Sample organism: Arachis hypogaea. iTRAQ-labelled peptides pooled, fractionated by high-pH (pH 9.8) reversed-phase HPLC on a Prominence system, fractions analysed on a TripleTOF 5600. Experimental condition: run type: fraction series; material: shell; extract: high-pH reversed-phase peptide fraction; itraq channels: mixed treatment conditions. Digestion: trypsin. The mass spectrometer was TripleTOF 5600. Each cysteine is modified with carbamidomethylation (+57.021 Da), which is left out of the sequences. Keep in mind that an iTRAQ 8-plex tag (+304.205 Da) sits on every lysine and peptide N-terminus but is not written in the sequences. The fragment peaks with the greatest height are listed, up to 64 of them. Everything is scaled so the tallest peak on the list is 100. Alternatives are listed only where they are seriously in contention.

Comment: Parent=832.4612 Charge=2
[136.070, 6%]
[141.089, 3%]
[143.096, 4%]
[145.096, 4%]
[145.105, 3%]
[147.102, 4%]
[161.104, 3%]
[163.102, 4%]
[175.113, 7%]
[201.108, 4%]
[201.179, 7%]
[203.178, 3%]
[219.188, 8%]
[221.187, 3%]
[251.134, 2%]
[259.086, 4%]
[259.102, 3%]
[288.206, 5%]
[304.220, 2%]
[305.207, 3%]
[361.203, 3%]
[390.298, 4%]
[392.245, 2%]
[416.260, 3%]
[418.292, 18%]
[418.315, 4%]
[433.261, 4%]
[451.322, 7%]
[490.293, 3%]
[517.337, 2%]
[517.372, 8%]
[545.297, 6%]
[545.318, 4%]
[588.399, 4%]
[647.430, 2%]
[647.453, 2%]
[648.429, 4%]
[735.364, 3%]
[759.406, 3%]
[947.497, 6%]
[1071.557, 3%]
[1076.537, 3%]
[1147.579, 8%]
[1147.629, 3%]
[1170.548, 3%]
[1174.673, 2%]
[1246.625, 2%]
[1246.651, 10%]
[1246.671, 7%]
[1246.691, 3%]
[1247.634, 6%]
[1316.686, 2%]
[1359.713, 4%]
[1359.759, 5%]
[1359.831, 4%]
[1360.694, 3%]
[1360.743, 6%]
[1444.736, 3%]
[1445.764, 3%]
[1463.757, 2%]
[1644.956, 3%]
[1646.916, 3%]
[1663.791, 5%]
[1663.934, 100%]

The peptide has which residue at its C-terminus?
Arginine, symbol R.

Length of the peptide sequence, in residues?
12 residues long.

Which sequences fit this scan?
LVAESSIDEQIR (confidence 99%)

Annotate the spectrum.
288.206 is y2 | 416.260 is y3 | 545.297 is y4 | 947.497 is y8 | 1076.537 is y9 | 1147.579 is y10 | 1246.625 is y11 | 418.292 is b1 | 517.372 is b2 | 588.399 is b3 | 1359.713 is b10-NH3 | 390.298 is a1 | 1663.934 is precursor

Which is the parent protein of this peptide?
Importin N-terminal domain-containing protein (Ahy_B06g081499, A0A444YLH2), residues 49 to 60.

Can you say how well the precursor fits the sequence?
The m/z should be 832.4620 in theory, so the error is -1.0 ppm.

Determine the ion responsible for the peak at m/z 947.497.
m/z 947.497, ion y8, the last 8 residues (SSIDEQIR), charge 1+.